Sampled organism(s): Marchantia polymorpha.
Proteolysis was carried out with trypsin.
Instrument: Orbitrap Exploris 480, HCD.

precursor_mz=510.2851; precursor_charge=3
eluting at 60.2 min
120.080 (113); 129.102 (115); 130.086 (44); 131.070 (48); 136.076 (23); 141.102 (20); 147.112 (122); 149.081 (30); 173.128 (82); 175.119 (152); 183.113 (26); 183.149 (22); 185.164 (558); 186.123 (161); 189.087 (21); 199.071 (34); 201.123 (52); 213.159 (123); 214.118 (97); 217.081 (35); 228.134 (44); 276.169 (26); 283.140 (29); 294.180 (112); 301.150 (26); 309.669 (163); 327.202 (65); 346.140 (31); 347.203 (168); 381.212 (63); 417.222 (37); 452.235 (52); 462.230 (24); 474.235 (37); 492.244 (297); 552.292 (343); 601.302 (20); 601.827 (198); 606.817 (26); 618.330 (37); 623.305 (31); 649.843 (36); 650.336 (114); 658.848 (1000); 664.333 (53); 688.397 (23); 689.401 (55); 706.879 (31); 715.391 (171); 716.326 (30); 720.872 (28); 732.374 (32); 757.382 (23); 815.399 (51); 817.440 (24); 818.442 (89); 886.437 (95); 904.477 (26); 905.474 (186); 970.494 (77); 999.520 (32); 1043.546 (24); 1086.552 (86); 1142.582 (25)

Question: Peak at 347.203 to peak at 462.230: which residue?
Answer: For a gap of 115.027, the match is aspartate (D), with residue mass 115.027.

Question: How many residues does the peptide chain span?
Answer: Residues: 14.

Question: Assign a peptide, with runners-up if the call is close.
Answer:
1) VINVSLAVDRDTAR (99%)

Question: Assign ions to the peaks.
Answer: 173.13 int SL-28, 175.12 y1, 183.11 int SL-18, 185.16 a2, 186.12 int NV-28, 189.09 int DT-28, 199.07 int DT-18, 201.12 int SL, 213.16 b2, 214.12 int NV, 217.08 int DT, 228.13 int IN, 283.14 int NVS-18, 301.15 int NVS, 309.67 y5^2, 327.20 b3, 347.20 y3, 452.24 y8^2, 462.23 y4, 552.29 y10^2, 601.30 y5-17, 601.83 y11^2, 618.33 y5, 649.84 y12-18^2, 650.34 y12-17^2, 658.85 y12^2, 706.88 y13-17^2, 715.39 y13^2, 716.33 y6-17, 815.40 y7-17, 886.44 y8-17, 999.52 y9-17, 1086.55 y10-17

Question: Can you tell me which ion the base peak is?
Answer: The peak at m/z 658.848 is y12^2: the last 12 residues (NVSLAVDRDTAR), charge 2+.

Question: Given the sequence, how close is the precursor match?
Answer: Taking 510.2862 as the calculated m/z, the error equals -2.2 ppm.